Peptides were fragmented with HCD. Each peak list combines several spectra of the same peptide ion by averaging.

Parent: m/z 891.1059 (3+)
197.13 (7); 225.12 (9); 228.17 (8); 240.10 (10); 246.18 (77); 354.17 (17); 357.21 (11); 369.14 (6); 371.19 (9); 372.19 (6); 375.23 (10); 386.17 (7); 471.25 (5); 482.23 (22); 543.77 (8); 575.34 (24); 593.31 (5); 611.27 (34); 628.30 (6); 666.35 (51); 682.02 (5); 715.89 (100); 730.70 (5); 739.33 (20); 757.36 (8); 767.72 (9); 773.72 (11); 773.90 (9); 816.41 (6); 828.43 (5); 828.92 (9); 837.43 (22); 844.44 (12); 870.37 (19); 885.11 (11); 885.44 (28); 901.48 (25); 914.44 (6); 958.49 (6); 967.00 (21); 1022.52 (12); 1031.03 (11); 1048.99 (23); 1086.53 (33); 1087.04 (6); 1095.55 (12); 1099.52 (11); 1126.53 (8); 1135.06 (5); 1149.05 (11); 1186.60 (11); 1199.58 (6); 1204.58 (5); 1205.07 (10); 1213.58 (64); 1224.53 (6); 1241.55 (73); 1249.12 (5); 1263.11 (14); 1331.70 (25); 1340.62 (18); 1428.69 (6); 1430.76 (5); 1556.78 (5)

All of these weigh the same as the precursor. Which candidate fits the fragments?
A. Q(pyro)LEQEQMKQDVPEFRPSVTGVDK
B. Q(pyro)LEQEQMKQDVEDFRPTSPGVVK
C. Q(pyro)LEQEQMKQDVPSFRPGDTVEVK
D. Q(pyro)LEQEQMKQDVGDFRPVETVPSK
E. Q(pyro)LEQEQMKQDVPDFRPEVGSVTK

Choose C, Q(pyro)LEQEQMKQDVPSFRPGDTVEVK. Series b and y, matched ions: 19 for A, 21 for B, 27 for C, 19 for D and 19 for E.

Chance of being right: 99%
Ion assignments: [(715.89, "y13 2+"), (246.18, "y2"), (1241.55, "b10"), (1213.58, "b21 2+"), (666.35, "y12 2+"), (611.27, "b5"), (885.44, "prec-NH3 3+"), (1331.70, "y12"), (901.48, "y16 2+"), (575.34, "y5"), (1048.99, "b18 2+"), (837.43, "y15 2+"), (482.23, "b4"), (967.00, "y17 2+"), (739.33, "b6"), (870.37, "b7"), (1340.62, "b11"), (354.17, "b3"), (1263.11, "b22 2+"), (1022.52, "y18-NH3 2+"), (844.44, "y8"), (1095.55, "y19 2+"), (1099.52, "b19 2+"), (1031.03, "y18 2+"), (885.11, "prec-H2O 3+"), (357.21, "y3-H2O"), (1149.05, "b20 2+"), (1205.07, "b21-NH3 2+"), (375.23, "y3"), (828.92, "y15-NH3 2+"), (371.19, "int LEQ"), (225.12, "b2"), (1126.53, "b9"), (228.17, "y2-H2O"), (386.17, "int QEQ"), (197.13, "a2"), (372.19, "int KQD"), (914.44, "b15 2+"), (958.49, "y17-NH3 2+"), (1224.53, "b10-NH3"), (816.41, "y21 3+"), (1087.04, "y19-NH3 2+"), (471.25, "int KQDV"), (828.43, "y15-H2O 2+")]